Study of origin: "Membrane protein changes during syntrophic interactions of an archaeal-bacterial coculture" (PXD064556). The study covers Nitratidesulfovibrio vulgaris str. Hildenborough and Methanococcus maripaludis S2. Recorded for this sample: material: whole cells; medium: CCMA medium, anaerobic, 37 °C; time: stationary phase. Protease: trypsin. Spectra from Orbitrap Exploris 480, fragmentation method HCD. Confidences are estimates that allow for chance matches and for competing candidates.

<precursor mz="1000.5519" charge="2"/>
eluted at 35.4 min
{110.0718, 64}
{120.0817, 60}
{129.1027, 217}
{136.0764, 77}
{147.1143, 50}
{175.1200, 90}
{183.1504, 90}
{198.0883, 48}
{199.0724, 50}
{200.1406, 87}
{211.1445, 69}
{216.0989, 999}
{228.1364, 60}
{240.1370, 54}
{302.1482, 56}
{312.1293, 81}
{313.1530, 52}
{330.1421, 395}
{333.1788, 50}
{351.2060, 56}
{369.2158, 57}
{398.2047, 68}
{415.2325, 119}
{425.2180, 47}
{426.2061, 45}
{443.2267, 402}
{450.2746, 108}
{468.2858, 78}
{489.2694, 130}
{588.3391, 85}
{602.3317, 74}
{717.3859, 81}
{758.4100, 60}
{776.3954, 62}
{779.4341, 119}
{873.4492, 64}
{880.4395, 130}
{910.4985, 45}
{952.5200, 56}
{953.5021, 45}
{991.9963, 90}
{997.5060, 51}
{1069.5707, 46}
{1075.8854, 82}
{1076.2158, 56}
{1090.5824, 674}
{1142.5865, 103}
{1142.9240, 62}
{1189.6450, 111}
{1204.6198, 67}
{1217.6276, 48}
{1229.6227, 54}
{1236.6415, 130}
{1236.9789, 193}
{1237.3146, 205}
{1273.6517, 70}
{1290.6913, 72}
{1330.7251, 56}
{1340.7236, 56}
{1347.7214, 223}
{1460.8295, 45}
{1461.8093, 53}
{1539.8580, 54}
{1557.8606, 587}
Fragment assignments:
y1	147.1143
y3	333.1788
y5	489.2694
y6	588.3391
y7	717.3859
y8	880.4395
y10	1090.5824
y11	1189.6450
y12	1290.6913
y13	1347.7214
y15	1557.8606
y15 2+	779.4341
b2	216.0989
b3	330.1421
b4	443.2267
b9	910.4985
y1-H2O	129.1027
y2-H2O	200.1406
y15-H2O	1539.8580
b2-H2O	198.0883
b2-NH3	199.0724
b3-H2O	312.1293
b4-H2O	425.2180
a3	302.1482
a4	415.2325
internal LP-CO	183.1504
internal LP	211.1445
internal NL	228.1364
internal PIGT	369.2158
internal PIGTV	468.2858
immonium Y	136.0764
Sequence: NTNLPIGTVPIYEVGVDAK (confidence 90%)
Modified residues: none | Chemical formula: C90H146N22O29 | Error: +13.3 ppm | Explained intensity: 69% | Bonds covered: 13 of 18 | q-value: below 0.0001 | Measured neutral mass: 1999.089 Da | Residues the ladder does not order: N1-T2, P5-I6, P10-I11, G15-V16, D17-A18